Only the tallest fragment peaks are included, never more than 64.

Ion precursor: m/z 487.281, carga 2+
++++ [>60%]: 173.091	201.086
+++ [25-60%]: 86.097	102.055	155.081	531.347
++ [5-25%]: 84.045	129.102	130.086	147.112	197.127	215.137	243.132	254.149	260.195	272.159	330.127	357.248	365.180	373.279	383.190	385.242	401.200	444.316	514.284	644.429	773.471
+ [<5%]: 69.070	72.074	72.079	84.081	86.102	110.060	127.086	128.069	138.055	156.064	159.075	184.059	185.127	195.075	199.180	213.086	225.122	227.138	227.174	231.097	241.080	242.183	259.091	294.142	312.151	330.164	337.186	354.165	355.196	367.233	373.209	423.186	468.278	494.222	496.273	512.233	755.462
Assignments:
147.112	y1
260.195	y2
373.279	y3
444.316	y4
531.347	y5
644.429	y6
773.471	y7
201.086	b2
330.127	b3
129.102	y1-H2O
130.086	y1-NH3
242.183	y2-H2O
755.462	y7-H2O
512.233	b5-H2O
173.091	a2
159.075	int SA
185.127	int AI
199.180	int II-CO
215.137	int EI-CO
225.122	int EI-H2O
227.174	int II
231.097	int EE-CO
241.080	int EE-H2O
243.132	int EI
254.149	int ISA-H2O
259.091	int EE
272.159	int ISA
312.151	int EIS-H2O
330.164	int EIS
385.242	int ISAI
401.200	int EISA
84.045	immonium E-H2O
84.081	immonium K-NH3
86.097	immonium L/I
102.055	immonium E
Best candidate: AEEISAIIK
Assignment confidence: 99%
PTMs: none
Formula: C43H76N10O15
Intensity explained: 80%
Cleavages seen: 7 of 8
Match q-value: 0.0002
Organism: Nitrospira moscoviensis

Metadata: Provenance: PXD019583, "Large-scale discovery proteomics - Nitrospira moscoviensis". The sample analysed here came from Nitrospira moscoviensis. Sample conditions: run type: fraction series; strain: M-1; genome: NZ_CP011801.1; material: cells; medium: NOB mineral salts medium with nitrite; setting: membrane bioreactor, steady state; extract: soluble protein fraction, high pH reversed-phase fractionated; fraction: high pH fraction 2. Digest: trypsin. These spectra were measured on Q Exactive.